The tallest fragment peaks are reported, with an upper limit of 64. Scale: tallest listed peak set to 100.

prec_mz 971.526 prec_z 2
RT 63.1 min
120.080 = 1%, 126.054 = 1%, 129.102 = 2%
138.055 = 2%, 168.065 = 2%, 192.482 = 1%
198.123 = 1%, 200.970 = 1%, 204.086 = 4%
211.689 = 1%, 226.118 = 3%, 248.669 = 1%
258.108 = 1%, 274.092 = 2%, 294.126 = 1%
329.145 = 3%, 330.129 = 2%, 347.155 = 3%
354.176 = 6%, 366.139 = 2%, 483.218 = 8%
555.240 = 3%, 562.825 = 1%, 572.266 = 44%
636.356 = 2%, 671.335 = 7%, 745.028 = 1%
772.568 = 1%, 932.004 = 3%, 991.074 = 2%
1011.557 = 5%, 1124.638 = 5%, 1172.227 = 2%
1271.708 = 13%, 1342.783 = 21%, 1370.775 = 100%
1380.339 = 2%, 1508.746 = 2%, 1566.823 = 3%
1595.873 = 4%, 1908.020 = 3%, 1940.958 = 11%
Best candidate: SSGLPRNTVVLFVPQQEA
Estimated confidence: 0.90
Runners-up: none
Modifications: none | Chemical formula: C86H140N24O27 | Matched intensity: 82% | Backbone bonds with an ion: 5 of 17 | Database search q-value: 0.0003 | Taxon: Bos taurus
Annotated peaks:
1370.775  b13
572.266  y5
1342.783  a13
1271.708  b12
483.218  internal PQQE
671.335  y6
354.176  internal PQQ
1124.638  b11
1011.557  b10
1595.873  b15
347.155  y3
555.240  y5-NH3
226.118  internal PQ
329.145  y3-H2O
330.129  y3-NH3
636.356  b12++
562.825  b11++
258.108  internal QE
120.080  imm(F)
198.123  internal PQ-CO

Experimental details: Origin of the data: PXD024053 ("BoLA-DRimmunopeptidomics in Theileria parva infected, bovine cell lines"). Organism of origin: Bos taurus. Enzyme: none (no digestion step).